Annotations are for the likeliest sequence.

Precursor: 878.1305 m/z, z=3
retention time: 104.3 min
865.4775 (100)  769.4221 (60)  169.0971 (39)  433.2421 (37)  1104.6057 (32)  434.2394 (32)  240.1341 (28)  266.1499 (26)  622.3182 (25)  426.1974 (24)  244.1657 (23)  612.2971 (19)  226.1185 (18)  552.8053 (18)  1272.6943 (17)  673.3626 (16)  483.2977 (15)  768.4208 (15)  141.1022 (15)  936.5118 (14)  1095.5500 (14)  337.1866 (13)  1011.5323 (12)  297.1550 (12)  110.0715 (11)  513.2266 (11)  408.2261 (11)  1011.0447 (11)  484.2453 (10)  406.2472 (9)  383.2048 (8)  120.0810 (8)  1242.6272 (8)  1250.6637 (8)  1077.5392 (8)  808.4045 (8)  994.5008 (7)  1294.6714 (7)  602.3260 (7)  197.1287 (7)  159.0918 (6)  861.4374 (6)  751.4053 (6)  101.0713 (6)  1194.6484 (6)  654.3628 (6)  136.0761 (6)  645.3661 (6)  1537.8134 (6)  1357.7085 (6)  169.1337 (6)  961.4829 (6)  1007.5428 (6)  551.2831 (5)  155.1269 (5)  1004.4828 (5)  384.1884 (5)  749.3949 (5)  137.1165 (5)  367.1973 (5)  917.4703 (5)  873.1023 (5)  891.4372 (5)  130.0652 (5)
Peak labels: 101.0713 imm. Q, 159.0918 imm. W, 169.0971 b2-H2O, 169.1337 PV-CO internal, 197.1287 PV internal, 226.1185 PQ internal, 240.1341 APA internal, 244.1657 y2, 266.1499 b3-H2O, 297.1550 PQA internal, 337.1866 PAPA internal, 367.1973 TPPA internal, 383.2048 PVW internal, 384.1884 SPQA internal, 408.2261 PAPAA internal, 426.1974 PQAE internal, 433.2421 y9++, 434.2394 PPAPA internal, 483.2977 y5, 551.2831 PPSTPA internal, 552.8053 y12++, 612.2971 b6, 622.3182 PQAEPV internal, 751.4053 y8-NH3, 768.4208 y8, 769.4221 y17++, 865.4775 y9, 936.5118 y10, 994.5008 b9, 1007.5428 y11, 1011.0447 y21++, 1077.5392 b10-H2O, 1095.5500 b10, 1104.6057 y12, 1272.6943 y14
Top hit: VSPQAEPVWTPPAPAPAAPPSTPAAPK, fairly confident, 90%
Calculated mass: 2631.3697 Da | Precursor mass error: -0.0 ppm | Share of listed intensity explained: 76% | Protein match: Reticulon-4 (RTN4, Q9NQC3) | Protein positions: 151-177 | Taxon: Homo sapiens | Precursor neutral mass: 2631.370 Da

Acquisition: organism=Homo sapiens. Sample conditions: material: cultured cells; method: SILAC triplex (light, medium, heavy), Q Exactive HCD DDA; mixed cell types: embryonic stem cells, embryonic stem cell-derived MSC, bone marrow-derived MSC; extract: cytosolic protein fraction; fraction: 6. Fragmentation method: HCD.